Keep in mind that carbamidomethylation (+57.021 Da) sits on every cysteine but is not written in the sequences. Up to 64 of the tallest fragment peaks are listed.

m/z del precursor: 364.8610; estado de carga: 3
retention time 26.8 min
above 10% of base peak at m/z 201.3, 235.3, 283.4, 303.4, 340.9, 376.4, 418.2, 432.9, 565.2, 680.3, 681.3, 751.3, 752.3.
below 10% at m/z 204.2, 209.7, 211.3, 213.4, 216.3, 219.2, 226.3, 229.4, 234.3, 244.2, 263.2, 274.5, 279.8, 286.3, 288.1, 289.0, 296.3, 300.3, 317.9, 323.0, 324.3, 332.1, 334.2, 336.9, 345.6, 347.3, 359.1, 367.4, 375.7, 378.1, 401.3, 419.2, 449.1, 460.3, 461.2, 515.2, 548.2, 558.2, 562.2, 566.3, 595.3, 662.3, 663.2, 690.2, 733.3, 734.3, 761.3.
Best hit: EVIADFDKR 0.99
Modified residues: none
Matched intensity: 78%
Cleavages seen: 6 of 8
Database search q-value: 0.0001
Order not fixed by the main ion series: E1-V2, K8-R9
Annotation:
* 303.4 = y2
* 418.2 = y3
* 565.2 = y4
* 283.4 = y4 2+
* 680.3 = y5
* 340.9 = y5 2+
* 751.3 = y6
* 376.4 = y6 2+
* 432.9 = y7 2+
* 419.2 = y3 isotope
* 566.3 = y4 isotope
* 681.3 = y5 isotope
* 752.3 = y6 isotope

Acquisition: The sample derives from Bacillus subtilis subsp. subtilis NCIB 3610 = ATCC 6051 = DSM 10. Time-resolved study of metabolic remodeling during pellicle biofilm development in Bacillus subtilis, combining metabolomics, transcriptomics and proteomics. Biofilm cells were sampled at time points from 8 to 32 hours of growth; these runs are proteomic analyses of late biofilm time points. Sample details: strain: NCIB 3610; material: pellicle biofilm cells; time: 32 h. enzyme=trypsin. How were the ions fragmented? By HCD. Fragments were measured at unit resolution, so match them within 0.5 m/z.